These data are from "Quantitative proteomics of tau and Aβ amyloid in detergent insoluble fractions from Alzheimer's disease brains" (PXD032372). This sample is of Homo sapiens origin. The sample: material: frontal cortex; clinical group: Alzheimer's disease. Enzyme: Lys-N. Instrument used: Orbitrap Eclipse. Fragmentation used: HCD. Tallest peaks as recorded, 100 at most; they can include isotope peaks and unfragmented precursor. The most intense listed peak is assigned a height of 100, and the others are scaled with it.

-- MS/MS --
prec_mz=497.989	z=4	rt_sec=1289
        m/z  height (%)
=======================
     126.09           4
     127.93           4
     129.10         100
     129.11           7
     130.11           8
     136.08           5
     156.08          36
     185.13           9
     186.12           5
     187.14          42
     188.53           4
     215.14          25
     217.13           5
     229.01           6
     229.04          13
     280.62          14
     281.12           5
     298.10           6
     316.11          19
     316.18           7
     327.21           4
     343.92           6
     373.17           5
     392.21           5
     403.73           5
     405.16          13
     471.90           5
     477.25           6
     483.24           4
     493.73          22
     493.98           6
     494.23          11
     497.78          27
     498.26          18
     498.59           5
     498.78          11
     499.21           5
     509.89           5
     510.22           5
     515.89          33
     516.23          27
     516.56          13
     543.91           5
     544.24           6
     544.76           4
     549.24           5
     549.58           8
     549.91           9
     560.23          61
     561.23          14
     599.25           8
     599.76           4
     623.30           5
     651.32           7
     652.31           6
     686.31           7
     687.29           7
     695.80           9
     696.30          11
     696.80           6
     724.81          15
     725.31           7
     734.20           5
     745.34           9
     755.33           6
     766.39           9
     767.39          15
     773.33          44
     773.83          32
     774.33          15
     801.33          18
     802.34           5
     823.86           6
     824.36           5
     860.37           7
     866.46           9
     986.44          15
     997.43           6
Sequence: KTLTPGGHAEHDGKPFC(cam)H - 99%
Mods: carbamidomethylation on C17
Explained intensity: 59%
Taxon: Homo sapiens
Interpreted peaks: y_4+ = 560.23; y_14++ = 773.33; TL-CO internal = 187.14; y_1+ = 156.08; y_14+++ = 515.89; y_14++ isotope = 773.83; y_14+++ isotope = 516.23; TL internal = 215.14; prec-NH3++++ = 493.73; y_2+ = 316.11; y_13++ = 724.81; y_14++ 2nd isotope = 774.33; y_4+ isotope = 561.23; y_4++ = 280.62; y_14+++ 2nd isotope = 516.56; PFC(cam) internal = 405.16; prec-NH3++++ 2nd isotope = 494.23; y_12++ = 696.30; y_15+++ isotope = 549.91; y_6+ = 745.34; y_15+++ = 549.58; y_10++ = 599.25; y_13++ isotope = 725.31; y_7+ = 860.37; y_12-H2O++ = 687.29; b_13++ = 651.32; y_12++ isotope = 696.80; prec-NH3++++ isotope = 493.98; y_8+ = 997.43; y_15++ = 823.86; b_14+++ = 477.25; y_2-H2O+ = 298.10; y_6++ = 373.17; GK internal = 186.12; y_4++ isotope = 281.12; y_15++ isotope = 824.36; PGGHAE internal = 549.24